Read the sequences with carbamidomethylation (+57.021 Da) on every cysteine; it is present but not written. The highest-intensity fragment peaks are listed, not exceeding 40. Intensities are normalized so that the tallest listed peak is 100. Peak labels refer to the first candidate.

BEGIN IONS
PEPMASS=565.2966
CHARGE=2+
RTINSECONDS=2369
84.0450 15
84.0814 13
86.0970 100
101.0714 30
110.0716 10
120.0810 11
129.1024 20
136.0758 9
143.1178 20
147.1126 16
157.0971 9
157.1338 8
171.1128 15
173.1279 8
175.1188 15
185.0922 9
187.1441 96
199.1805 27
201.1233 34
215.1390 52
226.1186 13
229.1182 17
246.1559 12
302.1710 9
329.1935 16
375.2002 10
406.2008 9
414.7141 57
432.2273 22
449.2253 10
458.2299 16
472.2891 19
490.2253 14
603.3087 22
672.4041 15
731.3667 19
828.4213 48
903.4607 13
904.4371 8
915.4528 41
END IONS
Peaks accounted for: imm E-H2O (84.0450); imm L/I (86.0970); imm Q (101.0714); int. SP-CO (157.0971); int. LS-CO (173.1279); y1 (175.1188); int. SP (185.0922); a2 (187.1441); int. LS (201.1233); b2 (215.1390); int. PQ (226.1186); int. LD (229.1182); y2 (246.1559); b3 (302.1710); y3 (375.2002); y7-NH3 2+ (406.2008); y7 2+ (414.7141); y8-H2O 2+ (449.2253); y8 2+ (458.2299); y4 (490.2253); y5 (603.3087); y6 (731.3667); y7 (828.4213); y8 (915.4528)
Possible identities:
1. TLSPQLDEAR, near certain
Modified residues: none
Molecular formula: C47H80N14O18
Calculated monoisotopic mass: 1128.5775 Da
Matched intensity: 73%
Cleavages seen: 8 of 9
Protein match: Uncharacterized protein (GL50803_0017249, A8BAF5)
Measured neutral mass: 1128.579 Da

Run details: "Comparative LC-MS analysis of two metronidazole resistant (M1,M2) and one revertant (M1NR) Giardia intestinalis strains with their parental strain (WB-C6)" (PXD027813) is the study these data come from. Organism: Giardia lamblia ATCC 50803. Experimental condition: material: trophozoite cells; medium: TYI-S-33; strain: WB-C6; genotype: parental, metronidazole sensitive. The digestion used trypsin. Mass spectrometer Q Exactive Plus, fragmentation HCD.